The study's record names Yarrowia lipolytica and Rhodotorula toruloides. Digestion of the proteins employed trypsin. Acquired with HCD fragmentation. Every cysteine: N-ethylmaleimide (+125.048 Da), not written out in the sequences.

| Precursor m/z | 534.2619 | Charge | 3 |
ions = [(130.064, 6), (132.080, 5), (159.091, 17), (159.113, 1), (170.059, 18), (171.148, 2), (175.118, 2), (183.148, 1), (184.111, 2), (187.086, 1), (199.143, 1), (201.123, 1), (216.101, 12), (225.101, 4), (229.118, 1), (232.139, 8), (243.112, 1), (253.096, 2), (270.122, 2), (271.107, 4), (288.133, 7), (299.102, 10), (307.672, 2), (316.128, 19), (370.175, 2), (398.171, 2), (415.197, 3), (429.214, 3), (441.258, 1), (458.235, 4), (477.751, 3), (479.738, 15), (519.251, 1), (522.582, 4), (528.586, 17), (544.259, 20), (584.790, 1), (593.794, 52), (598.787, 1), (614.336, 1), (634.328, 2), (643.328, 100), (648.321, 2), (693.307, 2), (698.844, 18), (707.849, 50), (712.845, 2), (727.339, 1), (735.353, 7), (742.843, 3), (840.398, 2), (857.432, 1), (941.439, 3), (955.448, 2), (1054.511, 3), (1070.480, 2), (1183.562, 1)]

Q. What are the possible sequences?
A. WEVVETGGERPEGR
P(correct): 99%

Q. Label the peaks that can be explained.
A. imm(W) (159.091); internal VV-CO (171.148); y1 (175.118); internal VV (199.143); internal EV-CO (201.123); internal EV (229.118); y2 (232.139); a2 (288.133); y5++ (307.672); b2 (316.128); b3 (415.197); y8++ (429.214); y4 (458.235); y9++ (479.738); prec-NH3+++ (528.586); y10++ (544.259); y11-H2O++ (584.790); y11++ (593.794); y5 (614.336); y12-H2O++ (634.328); y12++ (643.328); y13-H2O++ (698.844); y13++ (707.849); y9-NH3 (941.439); y10-NH3 (1070.480)

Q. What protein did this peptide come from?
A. BY PROTMAP: gi|342321151|gb|EGU13086.1| Kelch repeat protein [Rhodotorula glutinis ATCC 204091] (FGENESH: predicted gene_12.264, A0A0K3CMN8, Rhodotorula toruloides), residues 130 to 143; the same sequence is also encoded elsewhere (other genes: 1).

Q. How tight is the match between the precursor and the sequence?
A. Theoretical m/z = 534.2620, thus error = -0.2 ppm.

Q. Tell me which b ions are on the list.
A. b2 and b3.